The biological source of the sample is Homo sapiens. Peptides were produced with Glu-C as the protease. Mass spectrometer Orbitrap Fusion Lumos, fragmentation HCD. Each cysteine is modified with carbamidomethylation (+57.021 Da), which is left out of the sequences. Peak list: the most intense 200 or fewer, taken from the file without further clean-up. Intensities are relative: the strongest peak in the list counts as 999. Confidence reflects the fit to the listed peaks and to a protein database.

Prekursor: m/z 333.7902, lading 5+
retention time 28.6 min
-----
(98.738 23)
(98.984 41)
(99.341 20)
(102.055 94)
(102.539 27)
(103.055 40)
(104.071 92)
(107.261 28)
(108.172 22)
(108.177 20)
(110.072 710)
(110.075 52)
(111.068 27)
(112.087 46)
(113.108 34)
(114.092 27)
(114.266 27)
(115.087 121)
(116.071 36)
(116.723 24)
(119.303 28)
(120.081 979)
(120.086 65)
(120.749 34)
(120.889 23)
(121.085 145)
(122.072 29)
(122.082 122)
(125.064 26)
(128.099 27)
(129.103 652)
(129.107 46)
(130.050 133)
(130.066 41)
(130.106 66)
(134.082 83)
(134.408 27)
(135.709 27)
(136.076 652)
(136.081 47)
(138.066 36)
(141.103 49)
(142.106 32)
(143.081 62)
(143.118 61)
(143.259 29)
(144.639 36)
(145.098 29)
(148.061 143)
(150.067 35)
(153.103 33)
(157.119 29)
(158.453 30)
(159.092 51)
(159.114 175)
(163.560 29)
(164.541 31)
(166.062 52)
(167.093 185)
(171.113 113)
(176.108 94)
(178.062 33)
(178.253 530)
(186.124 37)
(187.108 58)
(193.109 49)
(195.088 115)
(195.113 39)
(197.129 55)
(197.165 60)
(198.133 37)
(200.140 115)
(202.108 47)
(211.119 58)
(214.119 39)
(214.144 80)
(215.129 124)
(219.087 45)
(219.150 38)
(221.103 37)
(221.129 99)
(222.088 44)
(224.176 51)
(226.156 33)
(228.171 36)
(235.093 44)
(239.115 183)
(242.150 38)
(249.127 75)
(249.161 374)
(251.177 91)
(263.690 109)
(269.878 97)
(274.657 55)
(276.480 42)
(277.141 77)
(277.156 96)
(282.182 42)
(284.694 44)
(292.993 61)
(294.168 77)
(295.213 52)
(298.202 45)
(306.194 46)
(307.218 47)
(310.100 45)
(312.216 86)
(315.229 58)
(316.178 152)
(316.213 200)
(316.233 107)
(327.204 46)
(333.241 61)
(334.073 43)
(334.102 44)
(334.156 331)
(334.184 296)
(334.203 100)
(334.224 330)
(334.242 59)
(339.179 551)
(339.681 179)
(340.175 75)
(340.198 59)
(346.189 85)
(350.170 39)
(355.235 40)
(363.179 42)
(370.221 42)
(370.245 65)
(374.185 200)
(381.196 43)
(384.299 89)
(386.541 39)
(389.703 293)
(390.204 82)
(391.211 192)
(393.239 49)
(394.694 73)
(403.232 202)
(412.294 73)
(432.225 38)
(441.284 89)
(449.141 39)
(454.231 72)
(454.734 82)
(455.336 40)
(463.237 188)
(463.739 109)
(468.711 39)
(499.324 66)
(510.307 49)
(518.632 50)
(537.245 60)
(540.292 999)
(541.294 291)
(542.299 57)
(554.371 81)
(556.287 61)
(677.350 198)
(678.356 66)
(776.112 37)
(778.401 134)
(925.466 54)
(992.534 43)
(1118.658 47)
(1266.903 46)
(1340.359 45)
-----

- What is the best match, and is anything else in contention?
  AAKLGLSVFTHHRVE
Certainty: 99%
Lower-ranked matches: none close

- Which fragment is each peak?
  y4 (540.29), imm. F (120.08), imm. H (110.07), y5²⁺ (339.18), y6²⁺ (389.70), y4+i (541.29), y3 (403.23), y5 (677.35), y7²⁺ (463.24), y5²⁺+i (339.68), y1 (148.06), y6 (778.40), y1-H2O (130.05), a2 (115.09), y7²⁺+i (463.74), imm. E (102.06), b5 (441.28), y6²⁺+i (390.20), y7-H2O²⁺+i (454.73), b6 (554.37), int(KLGL) (412.29), y7-H2O²⁺ (454.23), y5+i (678.36), int(AKLG) (370.25), b2 (143.08), y9²⁺ (556.29), y4+2i (542.30), y7 (925.47), int(HRV) (393.24), imm. R-NH3 (112.09)

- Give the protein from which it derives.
  Multiple myeloma tumor-associated protein 2 (MMTAG2, Q9BU76), residues 140 to 154.

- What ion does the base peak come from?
  m/z 540.292 represents y4, namely the last 4 residues (HRVE), charge 1+.

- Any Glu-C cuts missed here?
  No missed sites.

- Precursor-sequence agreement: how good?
  By calculation the m/z is 333.7904, which means an error of -0.7 ppm.